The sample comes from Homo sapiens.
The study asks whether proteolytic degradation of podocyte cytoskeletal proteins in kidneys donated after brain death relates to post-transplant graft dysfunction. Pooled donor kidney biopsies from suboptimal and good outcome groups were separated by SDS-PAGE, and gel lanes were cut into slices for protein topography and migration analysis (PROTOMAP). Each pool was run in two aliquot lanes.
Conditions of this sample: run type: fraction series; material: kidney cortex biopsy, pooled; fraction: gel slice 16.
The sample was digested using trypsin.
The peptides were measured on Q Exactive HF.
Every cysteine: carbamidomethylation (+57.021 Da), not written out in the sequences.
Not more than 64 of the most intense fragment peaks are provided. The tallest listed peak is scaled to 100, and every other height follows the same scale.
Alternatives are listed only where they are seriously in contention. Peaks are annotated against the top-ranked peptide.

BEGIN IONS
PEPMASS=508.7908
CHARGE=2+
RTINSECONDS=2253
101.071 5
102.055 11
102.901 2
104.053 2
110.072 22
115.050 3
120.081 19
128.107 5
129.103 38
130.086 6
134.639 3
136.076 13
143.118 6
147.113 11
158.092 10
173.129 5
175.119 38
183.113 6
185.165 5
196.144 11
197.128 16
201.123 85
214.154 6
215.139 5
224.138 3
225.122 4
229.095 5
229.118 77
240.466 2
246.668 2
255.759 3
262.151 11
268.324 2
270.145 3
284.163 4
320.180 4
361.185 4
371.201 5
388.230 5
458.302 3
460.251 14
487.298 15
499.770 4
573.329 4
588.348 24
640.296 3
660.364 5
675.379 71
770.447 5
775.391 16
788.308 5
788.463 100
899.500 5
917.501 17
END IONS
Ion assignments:
- 102.055: imm(E)
- 158.092: y1-NH3
- 175.119: y1
- 201.123: a2
- 229.118: b2
- 371.201: y3-NH3
- 388.230: y3
- 487.298: y4
- 588.348: y5
- 675.379: y6
- 770.447: y7-H2O
- 788.463: y7
- 899.500: y8-H2O
- 917.501: y8
Call: VELSTVNVR (99%)
PTMs: none | Molecular formula: C43H77N13O15 | Precursor mass error: +0.8 ppm | Share of listed intensity explained: 62% | Species: Homo sapiens | Observed mass: 1015.567 Da | Order taken from the database: N7-V8